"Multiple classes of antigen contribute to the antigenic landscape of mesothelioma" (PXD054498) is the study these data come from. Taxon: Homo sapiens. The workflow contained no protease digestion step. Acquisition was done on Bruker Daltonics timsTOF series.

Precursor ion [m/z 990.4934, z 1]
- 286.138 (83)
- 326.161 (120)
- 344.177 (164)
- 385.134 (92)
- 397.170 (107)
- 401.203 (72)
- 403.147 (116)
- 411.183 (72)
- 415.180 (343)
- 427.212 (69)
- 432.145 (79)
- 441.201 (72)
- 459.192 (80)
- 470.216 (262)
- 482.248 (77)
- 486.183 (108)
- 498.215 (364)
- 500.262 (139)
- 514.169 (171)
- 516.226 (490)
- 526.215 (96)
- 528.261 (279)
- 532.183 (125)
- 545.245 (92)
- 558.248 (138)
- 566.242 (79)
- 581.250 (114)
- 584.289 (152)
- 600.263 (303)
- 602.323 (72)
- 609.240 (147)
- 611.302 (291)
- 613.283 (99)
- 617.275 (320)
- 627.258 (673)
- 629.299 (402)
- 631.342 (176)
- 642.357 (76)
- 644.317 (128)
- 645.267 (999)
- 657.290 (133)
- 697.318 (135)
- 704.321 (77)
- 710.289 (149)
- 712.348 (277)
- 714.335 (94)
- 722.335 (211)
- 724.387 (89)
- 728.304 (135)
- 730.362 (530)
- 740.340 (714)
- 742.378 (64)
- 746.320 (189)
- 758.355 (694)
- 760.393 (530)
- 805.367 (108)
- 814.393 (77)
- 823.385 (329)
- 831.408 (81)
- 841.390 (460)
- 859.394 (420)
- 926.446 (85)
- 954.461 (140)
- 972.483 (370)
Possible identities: {"TELGDELTL": "very strong, 99%"}
Modifications: none; Calculated mass: 989.4917 Da; Matched intensity: 56%; Protein match: Sterol regulatory element-binding protein 2 (SREBF2, Q12772); Position in protein: 17-25; Precursor neutral mass: 989.486 Da
Assigned peaks: y7+ = 760.393; b3+ = 344.177; b4+ = 401.203; b5+ = 516.226; b6+ = 645.267; b7+ = 758.355; b8+ = 859.394; y6-H2O+ = 629.299; y7-H2O+ = 742.378; b5-H2O+ = 498.215; b6-H2O+ = 627.258; b7-H2O+ = 740.340; b8-H2O+ = 841.390; a6+ = 617.275; a7+ = 730.362; a8+ = 831.408; prec-H2O+ = 972.483; int(LGD) = 286.138; int(ELGD) = 415.180